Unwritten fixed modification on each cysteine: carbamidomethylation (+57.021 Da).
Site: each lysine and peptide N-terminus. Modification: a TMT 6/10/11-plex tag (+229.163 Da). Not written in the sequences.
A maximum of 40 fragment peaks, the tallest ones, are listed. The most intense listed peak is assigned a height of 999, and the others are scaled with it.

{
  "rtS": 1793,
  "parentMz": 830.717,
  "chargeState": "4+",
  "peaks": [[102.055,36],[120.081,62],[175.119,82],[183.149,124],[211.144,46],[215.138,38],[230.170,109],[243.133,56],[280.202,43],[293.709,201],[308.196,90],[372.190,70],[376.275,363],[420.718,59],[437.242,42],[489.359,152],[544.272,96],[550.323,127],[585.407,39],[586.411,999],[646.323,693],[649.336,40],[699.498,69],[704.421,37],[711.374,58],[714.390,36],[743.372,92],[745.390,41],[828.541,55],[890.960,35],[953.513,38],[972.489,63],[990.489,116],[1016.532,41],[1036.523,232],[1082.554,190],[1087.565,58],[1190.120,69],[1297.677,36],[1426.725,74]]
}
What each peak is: y3 (586.411), b4 (646.323), y1 (376.275), b17²⁺ (1036.523), y3²⁺ (293.709), b8 (1082.554), y2 (489.359), internal PPLIE (550.323), internal PI-CO (183.149), tag ion (230.170), b5 (743.372), internal PPI (308.196), b20²⁺ (1190.120), y4 (699.498), internal IE (243.133), y5 (828.541), internal PI (211.144), internal PPIE (437.242), b7 (953.513), internal LT (215.138), imm(E) (102.055)
Candidates, best first:
- AETDPPIEPPLTDHSIEPPLIELPIK (confidence 90%)
Formula: C147[13C]8H249N31[15N]2O46 | Theoretical neutral mass: 3318.8369 Da | Explained intensity: 78% | Cleavages seen: 11 of 25 | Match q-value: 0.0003 | Observed mass: 3318.839 Da | Residues the ladder does not order: A1-D4, P6-I7, P9-E17, P18-L20

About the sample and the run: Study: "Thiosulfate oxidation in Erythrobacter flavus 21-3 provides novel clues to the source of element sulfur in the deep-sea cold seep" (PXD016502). Organism of origin: Qipengyuania flava. Digestion protease: trypsin. Acquisition: HCD on Q Exactive Plus.